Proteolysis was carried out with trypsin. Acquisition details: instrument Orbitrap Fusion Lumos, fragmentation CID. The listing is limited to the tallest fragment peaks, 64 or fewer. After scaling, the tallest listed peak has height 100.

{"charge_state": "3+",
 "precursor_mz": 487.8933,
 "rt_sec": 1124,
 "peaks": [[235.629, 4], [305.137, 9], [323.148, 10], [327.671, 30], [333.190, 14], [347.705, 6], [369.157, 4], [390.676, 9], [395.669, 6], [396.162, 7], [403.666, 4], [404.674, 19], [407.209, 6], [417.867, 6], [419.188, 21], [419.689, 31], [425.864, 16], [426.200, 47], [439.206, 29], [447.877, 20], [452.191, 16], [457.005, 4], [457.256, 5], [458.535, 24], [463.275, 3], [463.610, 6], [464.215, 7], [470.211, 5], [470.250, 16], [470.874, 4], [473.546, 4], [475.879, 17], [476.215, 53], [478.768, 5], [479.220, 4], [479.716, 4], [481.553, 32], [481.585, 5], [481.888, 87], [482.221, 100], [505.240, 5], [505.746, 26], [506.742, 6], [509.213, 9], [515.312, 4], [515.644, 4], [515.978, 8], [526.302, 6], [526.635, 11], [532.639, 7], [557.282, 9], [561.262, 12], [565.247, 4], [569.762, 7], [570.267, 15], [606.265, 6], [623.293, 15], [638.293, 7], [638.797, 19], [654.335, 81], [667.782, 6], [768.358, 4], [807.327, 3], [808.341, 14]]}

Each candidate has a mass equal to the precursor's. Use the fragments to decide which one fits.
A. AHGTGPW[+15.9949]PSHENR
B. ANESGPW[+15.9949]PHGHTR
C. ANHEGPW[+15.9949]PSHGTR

Choose C, ANHEGPW[+15.9949]PSHGTR.

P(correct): 0.90
Identified fragments: 235.629: y(4)²⁺ | 305.137: b(3)-H2O | 323.148: b(3) | 327.671: y(6)²⁺ | 333.190: y(3) | 395.669: b(7)-H2O²⁺ | 396.162: b(7)-NH3²⁺ | 404.674: b(7)²⁺ | 426.200: y(11)³⁺ | 452.191: b(4) | 464.215: y(12)³⁺ | 470.250: y(4) | 481.888: precursor-H2O³⁺ | 482.221: precursor-NH3³⁺ | 505.746: y(9)²⁺ | 509.213: b(5) | 557.282: y(5) | 561.262: y(10)-H2O²⁺ | 565.247: b(10)²⁺ | 570.267: y(10)²⁺ | 606.265: b(6) | 638.797: y(11)²⁺ | 654.335: y(6) | 808.341: b(7)